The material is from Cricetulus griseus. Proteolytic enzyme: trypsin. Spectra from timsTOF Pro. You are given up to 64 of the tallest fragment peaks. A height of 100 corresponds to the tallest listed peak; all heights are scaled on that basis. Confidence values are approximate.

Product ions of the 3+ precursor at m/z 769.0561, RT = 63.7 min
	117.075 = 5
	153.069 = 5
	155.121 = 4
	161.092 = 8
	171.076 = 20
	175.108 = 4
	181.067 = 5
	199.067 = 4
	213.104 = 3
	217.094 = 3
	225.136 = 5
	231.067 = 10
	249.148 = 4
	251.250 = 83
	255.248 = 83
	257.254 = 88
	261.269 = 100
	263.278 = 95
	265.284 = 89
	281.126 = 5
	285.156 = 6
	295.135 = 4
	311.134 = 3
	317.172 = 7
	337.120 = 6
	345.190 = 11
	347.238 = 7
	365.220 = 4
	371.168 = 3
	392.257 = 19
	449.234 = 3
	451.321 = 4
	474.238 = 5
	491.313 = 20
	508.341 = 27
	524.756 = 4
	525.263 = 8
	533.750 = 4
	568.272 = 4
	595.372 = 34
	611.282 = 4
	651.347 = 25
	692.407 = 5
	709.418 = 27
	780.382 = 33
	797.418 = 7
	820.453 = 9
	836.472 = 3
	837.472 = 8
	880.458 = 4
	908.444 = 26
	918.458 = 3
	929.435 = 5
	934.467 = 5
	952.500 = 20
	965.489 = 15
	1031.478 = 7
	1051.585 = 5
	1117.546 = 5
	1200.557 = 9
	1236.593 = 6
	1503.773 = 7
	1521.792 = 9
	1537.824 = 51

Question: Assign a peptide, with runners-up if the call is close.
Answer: (+304.21)-SVC(+57.02)EQGTSTVDQNSGK(+304.21), 99%

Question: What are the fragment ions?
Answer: y(3) = 595.372, b(4) = 780.382, y(2) = 508.341, y(4) = 709.418, b(5) = 908.444, b(3) = 651.347, y(6) = 952.500, b(2) = 491.313, y(5)-NH3 = 820.453, y(5) = 837.472, b(9)-H2O = 1236.593, y(1) = 451.321

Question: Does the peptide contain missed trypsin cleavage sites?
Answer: Count: 0.

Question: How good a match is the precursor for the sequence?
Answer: Theoretical m/z 769.0577; mass error -2.1 ppm.